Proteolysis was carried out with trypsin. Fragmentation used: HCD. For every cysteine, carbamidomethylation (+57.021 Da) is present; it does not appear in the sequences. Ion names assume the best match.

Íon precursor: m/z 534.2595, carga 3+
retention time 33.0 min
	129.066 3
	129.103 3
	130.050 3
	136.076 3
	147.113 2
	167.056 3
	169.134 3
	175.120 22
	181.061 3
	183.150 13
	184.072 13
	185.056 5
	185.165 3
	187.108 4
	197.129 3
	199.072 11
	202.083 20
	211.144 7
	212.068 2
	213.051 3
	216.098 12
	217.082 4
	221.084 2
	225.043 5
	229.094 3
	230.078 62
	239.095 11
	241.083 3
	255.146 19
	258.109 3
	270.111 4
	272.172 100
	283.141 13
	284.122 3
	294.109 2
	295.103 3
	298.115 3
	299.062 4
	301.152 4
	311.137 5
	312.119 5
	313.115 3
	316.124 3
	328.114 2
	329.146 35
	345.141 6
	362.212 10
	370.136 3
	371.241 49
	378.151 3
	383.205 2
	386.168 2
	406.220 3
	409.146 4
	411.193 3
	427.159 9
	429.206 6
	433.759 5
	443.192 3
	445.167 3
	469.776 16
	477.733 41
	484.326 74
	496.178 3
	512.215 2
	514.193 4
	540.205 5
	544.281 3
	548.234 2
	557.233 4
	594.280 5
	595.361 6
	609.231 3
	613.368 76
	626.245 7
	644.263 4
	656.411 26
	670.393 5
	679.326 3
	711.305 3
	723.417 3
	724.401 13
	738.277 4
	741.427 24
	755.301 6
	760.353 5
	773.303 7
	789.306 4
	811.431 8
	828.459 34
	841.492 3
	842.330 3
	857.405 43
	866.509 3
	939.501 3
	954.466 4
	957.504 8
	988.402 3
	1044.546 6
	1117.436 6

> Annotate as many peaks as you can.
| m/z | ion |
|---|---|
| 175.120 | y1 +R |
| 272.172 | y2 +P |
| 371.241 | y3 +V |
| 484.326 | y4 +L |
| 613.368 | y5 +E |
| 741.427 | y6 +Q |
| 828.459 | y7 +S |
| 957.504 | y8 +E |
| 230.078 | b2 +ND |
| 329.146 | b3 +V |
| 386.168 | b4 +G |
| 443.192 | b5 +G |
| 557.233 | b7 +GG |
| 644.263 | b8 +S |
| 773.303 | b9 +E |
| 988.402 | b11 +SQ |
| 1117.436 | b12 +E |
| 255.146 | y2-NH3 |
| 595.361 | y5-H2O |
| 723.417 | y6-H2O |
| 724.401 | y6-NH3 |
| 362.212 | y6-H2O++ |
| 811.431 | y7-NH3 |
| 406.220 | y7-NH3++ |
| 212.068 | b2-H2O |
| 213.051 | b2-NH3 |
| 311.137 | b3-H2O |
| 312.119 | b3-NH3 |
| 540.205 | b7-NH3 |
| 755.301 | b9-H2O |
| 842.330 | b10-H2O |
| 202.083 | a2 |
| 301.152 | a3 |
| 169.134 | internal-VP-CO |
| 197.129 | internal-VP |
| 199.072 | internal-SE-H2O |
| 216.098 | internal-SQ |
| 217.082 | internal-SE |
| 229.094 | internal-GGGG |
| 258.109 | internal-QE |
| 345.141 | internal-ESQ |

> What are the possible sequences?
NDVGGGGSESQELVPR, almost certain, 99%

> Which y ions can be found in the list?
y1, y2, y3, y4, y5, y6, y7 and y8.

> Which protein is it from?
Smad nuclear-interacting protein 1 (SNIP1, Q8TAD8), residues 193 to 208.

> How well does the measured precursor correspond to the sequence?
The error is +4.9 ppm relative to the theoretical m/z of 534.2569.